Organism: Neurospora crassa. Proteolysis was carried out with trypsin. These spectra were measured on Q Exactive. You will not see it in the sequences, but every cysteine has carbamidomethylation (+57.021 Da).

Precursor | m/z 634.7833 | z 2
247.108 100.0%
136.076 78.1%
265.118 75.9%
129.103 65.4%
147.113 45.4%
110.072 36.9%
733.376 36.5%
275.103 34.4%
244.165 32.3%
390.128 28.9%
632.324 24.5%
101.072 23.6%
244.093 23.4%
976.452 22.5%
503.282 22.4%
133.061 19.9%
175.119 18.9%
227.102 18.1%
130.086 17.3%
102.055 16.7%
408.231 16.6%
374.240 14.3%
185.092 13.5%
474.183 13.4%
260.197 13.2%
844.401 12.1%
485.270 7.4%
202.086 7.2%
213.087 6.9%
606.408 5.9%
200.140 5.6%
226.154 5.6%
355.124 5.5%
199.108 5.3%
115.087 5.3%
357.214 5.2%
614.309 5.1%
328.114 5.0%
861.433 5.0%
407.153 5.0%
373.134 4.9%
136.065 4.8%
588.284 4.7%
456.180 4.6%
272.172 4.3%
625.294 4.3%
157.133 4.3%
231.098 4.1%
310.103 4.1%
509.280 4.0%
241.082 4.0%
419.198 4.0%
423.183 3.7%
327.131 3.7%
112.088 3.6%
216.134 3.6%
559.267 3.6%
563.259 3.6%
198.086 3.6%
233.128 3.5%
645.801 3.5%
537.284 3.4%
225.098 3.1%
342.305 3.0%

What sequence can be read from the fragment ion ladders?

A neutral mass of 1267.552 Da follows from the precursor at m/z 634.7833 with charge 2+.

y series, C-terminal end first, starting from the mass of water plus a proton (19.018):
y1 147.113: +128.095 = K
y2 260.197: +113.084 = L/I
y3 374.240: +114.043 = N
y4 503.282: +129.042 = E
y5 632.324: +129.042 = E
y6 733.376: +101.052 = T
y7 861.433: +128.057 = Q
y8 976.452: +115.019 = D
Remainder from the last y ion to MH+: 292.11 = a mass that would fit E + Y

So far the sequence reads (292.11 Da)DQTEENLK, with masses in place of the unread parts. Each L may be isoleucine.

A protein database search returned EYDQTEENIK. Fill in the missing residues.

The gap of 292.11 is EY, calculated 292.106.
The whole peptide comes to 1267.557 Da, against 1267.552 measured.

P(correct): 0.99
Explained peaks:
mz,ion
147.113,y1
260.197,y2
374.240,y3
503.282,y4
632.324,y5
733.376,y6
861.433,y7
976.452,y8
129.103,y1-18
130.086,y1-17
357.214,y3-17
485.270,y4-18
614.309,y5-18
844.401,y7-17
275.103,b2-18
390.128,b3-18
102.055,a1
265.118,a2
213.087,TE-18 internal
231.098,TE internal
244.093,DQ internal
355.124,EEN-18 internal
373.134,EEN internal
407.153,YDQ internal
474.183,DQTE internal
101.072,immonium Q
136.076,immonium Y